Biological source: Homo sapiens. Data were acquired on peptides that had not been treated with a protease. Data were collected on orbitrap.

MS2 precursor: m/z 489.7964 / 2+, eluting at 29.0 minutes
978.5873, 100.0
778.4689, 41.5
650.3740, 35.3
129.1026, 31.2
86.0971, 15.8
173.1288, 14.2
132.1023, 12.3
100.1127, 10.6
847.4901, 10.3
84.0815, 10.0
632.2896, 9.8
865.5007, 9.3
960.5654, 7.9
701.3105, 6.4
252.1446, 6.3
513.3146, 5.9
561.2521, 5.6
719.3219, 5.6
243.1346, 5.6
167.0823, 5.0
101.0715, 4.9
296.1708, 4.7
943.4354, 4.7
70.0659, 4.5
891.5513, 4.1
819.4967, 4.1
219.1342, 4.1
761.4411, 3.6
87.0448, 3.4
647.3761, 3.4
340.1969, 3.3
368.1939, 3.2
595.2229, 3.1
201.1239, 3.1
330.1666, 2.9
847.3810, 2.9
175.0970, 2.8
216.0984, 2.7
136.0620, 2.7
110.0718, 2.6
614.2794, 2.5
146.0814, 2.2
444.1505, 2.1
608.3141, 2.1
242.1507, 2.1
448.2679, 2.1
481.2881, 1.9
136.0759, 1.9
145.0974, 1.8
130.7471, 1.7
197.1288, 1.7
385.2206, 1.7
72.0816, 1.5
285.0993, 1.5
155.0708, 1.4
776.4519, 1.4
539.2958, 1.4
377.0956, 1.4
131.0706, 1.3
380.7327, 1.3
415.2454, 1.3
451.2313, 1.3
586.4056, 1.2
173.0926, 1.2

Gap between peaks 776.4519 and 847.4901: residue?
A residue mass of 71.0371, that of alanine (A), matches the observed gap of 71.0382.

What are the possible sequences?
SLKHRGPAL [secure, 99%]

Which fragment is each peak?
978.5873 p
778.4689 y7
650.3740 y6
86.0971 imm(L/I)
173.1288 a2
132.1023 y1
847.4901 b8
84.0815 imm(K-NH3)
513.3146 y5
70.0659 imm(P)
891.5513 y8
819.4967 a8
761.4411 y7-NH3
201.1239 b2
110.0718 imm(H)
448.2679 b4-H2O
481.2881 p-NH3^2
776.4519 b7
415.2454 b8-H2O^2

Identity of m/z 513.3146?
The ion y5 accounts for m/z 513.3146: the last 5 residues (RGPAL), charge 1+.

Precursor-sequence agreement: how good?
The error is +1.2 ppm, given a calculated m/z of 489.7958.